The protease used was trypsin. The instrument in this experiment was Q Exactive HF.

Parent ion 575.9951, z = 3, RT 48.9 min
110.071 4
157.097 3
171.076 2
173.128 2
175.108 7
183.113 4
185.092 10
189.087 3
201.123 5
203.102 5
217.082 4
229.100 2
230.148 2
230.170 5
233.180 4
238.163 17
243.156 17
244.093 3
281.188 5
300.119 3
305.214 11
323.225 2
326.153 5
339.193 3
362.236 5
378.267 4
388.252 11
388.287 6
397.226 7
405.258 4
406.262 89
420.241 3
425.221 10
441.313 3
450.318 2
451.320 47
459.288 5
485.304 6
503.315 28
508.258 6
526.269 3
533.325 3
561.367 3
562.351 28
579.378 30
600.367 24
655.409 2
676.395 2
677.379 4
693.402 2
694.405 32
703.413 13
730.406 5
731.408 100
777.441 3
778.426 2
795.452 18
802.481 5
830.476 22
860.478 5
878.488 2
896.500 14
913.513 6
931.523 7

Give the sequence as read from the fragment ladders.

The 3+ precursor ion, m/z 575.9951, has neutral mass 1724.963 Da.

Beginning at water plus a proton (19.018), read the y ions from the C-terminus:
y1 451.320: +432.302 = K(+304.21)
y2 579.378: +128.058 = Q
y3 694.405: +115.027 = D
y4 795.452: +101.047 = T
y5 896.500: +101.048 = T
Last y -> MH+ (whole peptide): 829.47 = a gap (residues unknown)

b series, read from the N-terminus, beginning at a proton (1.007):
b1 406.262: +405.255 = T with the terminal +304.21
b2 503.315: +97.053 = P
b3 600.367: +97.052 = P
b4 731.408: +131.041 = M
b5 830.476: +99.068 = V
b6 931.523: +101.047 = T

[+304.2071]-TPPMVTTDQK[+304.2071] matches; calculated mass 1724.963 Da.

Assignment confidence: 99%
Peak identities: 173.128: internal-VT-CO; 175.108: internal-TT-CO; 183.113: internal-VT-H2O; 185.092: internal-TT-H2O; 189.087: internal-TD-CO; 201.123: internal-VT; 203.102: internal-TT; 217.082: internal-TD; 229.100: internal-PM; 244.093: internal-DQ; 305.214: intact tag; 326.153: internal-PPM; 339.193: y3-NH3++; 378.267: a1; 406.262: b1; 425.221: internal-PPMV; 451.320: y1; 485.304: b2-H2O; 503.315: b2; 526.269: internal-PPMVT; 561.367: y2-H2O; 562.351: y2-NH3; 579.378: y2; 600.367: b3; 676.395: y3-H2O; 677.379: y3-NH3; 694.405: y3; 703.413: a4; 731.408: b4; 777.441: y4-H2O; 778.426: y4-NH3; 795.452: y4; 802.481: a5; 830.476: b5; 878.488: y5-H2O; 896.500: y5; 913.513: b6-H2O; 931.523: b6